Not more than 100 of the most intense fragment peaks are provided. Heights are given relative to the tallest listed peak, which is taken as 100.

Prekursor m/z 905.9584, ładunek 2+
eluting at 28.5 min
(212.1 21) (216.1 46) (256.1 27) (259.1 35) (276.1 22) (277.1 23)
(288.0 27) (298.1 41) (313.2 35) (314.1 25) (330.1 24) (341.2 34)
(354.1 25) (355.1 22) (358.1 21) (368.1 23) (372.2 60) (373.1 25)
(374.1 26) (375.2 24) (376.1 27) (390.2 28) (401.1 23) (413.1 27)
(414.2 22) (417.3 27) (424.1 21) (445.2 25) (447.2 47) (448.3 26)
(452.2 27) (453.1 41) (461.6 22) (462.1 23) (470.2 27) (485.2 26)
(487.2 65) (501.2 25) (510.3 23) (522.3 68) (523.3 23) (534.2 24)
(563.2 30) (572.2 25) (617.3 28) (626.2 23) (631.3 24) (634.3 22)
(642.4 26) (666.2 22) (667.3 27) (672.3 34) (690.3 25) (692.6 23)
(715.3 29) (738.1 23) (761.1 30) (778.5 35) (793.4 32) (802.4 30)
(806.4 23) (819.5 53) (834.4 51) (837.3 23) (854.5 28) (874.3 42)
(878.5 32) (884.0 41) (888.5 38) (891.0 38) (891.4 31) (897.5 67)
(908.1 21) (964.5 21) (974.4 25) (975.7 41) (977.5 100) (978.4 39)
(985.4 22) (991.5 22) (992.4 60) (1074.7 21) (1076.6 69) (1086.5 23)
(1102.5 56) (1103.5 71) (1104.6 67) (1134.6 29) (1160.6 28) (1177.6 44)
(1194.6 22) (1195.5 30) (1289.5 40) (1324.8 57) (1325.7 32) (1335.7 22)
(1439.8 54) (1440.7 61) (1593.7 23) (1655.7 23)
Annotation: 276.1 -> y2, 375.2 -> y3, 522.3 -> y4, 819.5 -> y7, 977.5 -> y9, 1076.6 -> y10, 1177.6 -> y11, 1324.8 -> y12, 1439.8 -> y13, 216.1 -> b2, 372.2 -> b3, 487.2 -> b4, 634.3 -> b5, 834.4 -> b7, 992.4 -> b9, 1160.6 -> b11, 1289.5 -> b12, 802.4 -> y7-17, 354.1 -> b3-18, 470.2 -> b4-17, 617.3 -> b5-17, 974.4 -> b9-18, 806.4 -> a7, 964.5 -> a9, 523.3 -> y4 isotope, 978.4 -> y9 isotope, 1325.7 -> y12 isotope
Suggested sequence: SQRDFTVASPAEFVTR
Confidence in the match: very high, 99%
Mods: none
Elemental formula: C79H123N23O26
Explained intensity: 34%
Backbone bonds with an ion: 11 of 15
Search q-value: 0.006
Protein: Acetyl-CoA carboxylase 1 (ACACA, Q13085)
Position in protein: 96-111
Precursor neutral mass: 1809.902 Da
Order not shown by the fragments: S1-Q2, A8-S9, P10-A11, T15-R16

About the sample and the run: The sample was obtained from Homo sapiens. Sample details: strain: HEK293A; material: cells; genotype: co-transfected NTD-RRP1B and CTD-PP1g split TurboID; treatment: biotin labeling; time: 4 h biotin labeling; extract: streptavidin affinity purification, on-bead digestion. Protease used: trypsin. Instrument used: LTQ Orbitrap. Fragmentation used: HCD. MS2 resolution: low (0.5 m/z tolerance).